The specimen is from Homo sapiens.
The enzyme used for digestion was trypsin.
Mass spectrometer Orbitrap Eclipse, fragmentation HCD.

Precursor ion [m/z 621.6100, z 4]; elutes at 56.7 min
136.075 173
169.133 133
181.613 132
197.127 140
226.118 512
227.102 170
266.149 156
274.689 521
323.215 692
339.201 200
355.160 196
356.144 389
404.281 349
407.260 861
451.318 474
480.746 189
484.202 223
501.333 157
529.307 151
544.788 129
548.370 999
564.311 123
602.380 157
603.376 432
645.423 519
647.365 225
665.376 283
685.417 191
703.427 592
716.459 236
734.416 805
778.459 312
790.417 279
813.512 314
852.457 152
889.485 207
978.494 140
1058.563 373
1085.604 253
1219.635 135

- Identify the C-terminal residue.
  K, that is, lysine.

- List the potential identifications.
    (tmtpro)-VC(cam)QQTGLQIPQLPAPPK(tmtpro)	high

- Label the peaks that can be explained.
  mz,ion
226.118,int. PQ
266.149,int. PAP
274.689,y2++
323.215,y3++
339.201,int. QIP
404.281,b1
407.260,y5++
451.318,y1
548.370,y2
564.311,b2
645.423,y3
716.459,y4
813.512,y5
978.494,b6
1219.635,b8

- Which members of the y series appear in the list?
  y1, y2, y3, y4 and y5.